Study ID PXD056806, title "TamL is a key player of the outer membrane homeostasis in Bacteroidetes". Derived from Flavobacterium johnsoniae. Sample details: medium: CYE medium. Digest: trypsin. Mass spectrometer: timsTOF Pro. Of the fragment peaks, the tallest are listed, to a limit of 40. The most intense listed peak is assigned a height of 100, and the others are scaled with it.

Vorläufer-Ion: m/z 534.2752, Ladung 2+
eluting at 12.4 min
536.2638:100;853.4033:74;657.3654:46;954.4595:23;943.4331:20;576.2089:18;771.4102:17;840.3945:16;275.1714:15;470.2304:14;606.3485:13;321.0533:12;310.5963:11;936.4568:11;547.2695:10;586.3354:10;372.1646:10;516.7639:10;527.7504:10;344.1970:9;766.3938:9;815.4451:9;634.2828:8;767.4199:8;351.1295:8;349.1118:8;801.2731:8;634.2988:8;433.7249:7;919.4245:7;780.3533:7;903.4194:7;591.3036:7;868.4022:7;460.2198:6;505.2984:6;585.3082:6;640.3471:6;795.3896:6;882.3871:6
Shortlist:
* ITSC[+57.0215]TSGTLK 90%
PTMs: carbamidomethylation on C4
Monoisotopic mass: 1066.5329 Da
Precursor mass error: +2.8 ppm
Matched intensity: 23%
Backbone bonds with an ion: 4 of 9
Source protein: tRNA-2-methylthio-N(6)-dimethylallyladenosine synthase (miaB, A5FIU2)
Position in protein: 462-471
Matched peaks: 505.2984 y5, 606.3485 y6, 853.4033 y8, 903.4194 b9-H2O, 936.4568 y9-H2O, 954.4595 y9